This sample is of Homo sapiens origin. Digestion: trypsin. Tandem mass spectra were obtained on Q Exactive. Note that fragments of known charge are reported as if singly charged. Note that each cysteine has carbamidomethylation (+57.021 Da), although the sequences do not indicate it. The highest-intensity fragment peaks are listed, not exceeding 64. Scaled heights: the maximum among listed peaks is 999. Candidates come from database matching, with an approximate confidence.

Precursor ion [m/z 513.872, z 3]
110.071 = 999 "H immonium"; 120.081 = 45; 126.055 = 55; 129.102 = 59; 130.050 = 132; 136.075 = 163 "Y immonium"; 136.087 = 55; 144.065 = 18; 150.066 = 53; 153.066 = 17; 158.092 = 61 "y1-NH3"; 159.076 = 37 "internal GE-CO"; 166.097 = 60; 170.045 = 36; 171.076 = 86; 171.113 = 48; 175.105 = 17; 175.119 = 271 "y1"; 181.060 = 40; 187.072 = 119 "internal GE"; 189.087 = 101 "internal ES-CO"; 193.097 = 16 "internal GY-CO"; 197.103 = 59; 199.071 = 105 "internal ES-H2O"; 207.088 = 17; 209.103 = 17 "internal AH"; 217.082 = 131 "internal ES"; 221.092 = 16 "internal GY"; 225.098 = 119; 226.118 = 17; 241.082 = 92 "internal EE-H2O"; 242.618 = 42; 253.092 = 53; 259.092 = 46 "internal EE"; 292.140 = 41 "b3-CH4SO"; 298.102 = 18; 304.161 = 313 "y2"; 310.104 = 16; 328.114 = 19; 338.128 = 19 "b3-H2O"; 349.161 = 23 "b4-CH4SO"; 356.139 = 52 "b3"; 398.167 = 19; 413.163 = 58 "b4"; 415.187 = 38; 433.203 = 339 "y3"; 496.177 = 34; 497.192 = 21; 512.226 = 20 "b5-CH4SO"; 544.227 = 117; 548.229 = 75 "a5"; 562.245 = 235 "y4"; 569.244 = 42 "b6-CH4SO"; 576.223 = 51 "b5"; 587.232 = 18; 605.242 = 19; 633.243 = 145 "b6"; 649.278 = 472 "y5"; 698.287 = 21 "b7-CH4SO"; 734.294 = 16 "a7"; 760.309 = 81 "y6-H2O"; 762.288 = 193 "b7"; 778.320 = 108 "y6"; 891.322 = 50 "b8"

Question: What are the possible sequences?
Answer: M[Oxidation]AHGYGEESEEER - 0.98

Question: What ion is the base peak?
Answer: m/z 110.071 represents H immonium, namely the immonium ion of histidine.

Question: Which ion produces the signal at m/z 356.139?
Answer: Ion: b3. m/z: 356.139. Corresponds to the first 3 residues (MAH), charge 1+.

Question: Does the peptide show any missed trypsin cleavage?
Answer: No.